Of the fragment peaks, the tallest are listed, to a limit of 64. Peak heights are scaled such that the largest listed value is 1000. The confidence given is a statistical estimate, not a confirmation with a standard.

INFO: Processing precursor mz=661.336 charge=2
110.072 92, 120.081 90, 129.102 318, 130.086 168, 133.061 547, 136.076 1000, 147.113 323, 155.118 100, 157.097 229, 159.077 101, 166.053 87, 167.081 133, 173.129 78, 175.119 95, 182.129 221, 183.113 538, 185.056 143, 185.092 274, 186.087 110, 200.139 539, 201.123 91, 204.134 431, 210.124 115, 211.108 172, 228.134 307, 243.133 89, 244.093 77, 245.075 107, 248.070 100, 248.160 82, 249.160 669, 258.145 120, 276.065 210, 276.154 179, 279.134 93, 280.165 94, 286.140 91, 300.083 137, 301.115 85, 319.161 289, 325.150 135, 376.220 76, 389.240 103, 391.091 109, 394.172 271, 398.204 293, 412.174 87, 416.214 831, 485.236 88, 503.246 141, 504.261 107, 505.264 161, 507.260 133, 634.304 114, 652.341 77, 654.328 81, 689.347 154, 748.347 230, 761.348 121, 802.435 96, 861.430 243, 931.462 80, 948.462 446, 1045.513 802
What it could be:
  YLPSLNEEQTK [0.99]
PTMs: none
Elemental formula: C58H92N14O21
Matched intensity: 34%
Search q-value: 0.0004
Observed mass: 1320.657 Da
Matched peaks: 129.102 [y1-H2O]; 130.086 [y1-NH3]; 136.076 [imm. Y]; 147.113 [y1]; 248.160 [y2]; 249.160 [a2]; 376.220 [y3]; 505.264 [y4]; 634.304 [y5]; 748.347 [y6]; 861.430 [y7]; 948.462 [y8]; 1045.513 [y9]

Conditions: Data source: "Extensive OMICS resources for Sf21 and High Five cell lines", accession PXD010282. The study covers Spodoptera frugiperda and Trichoplusia ni. Sample details: strain: Sf21; material: cells; extract: tryptic peptides, high pH reversed-phase prefractionated; method: MaxQuant Andromeda peak list, HCD FTMS. The protein sample was treated with trypsin for digestion. Multiply charged fragments may be listed at their singly charged m/z, since the data were charge-deconvoluted.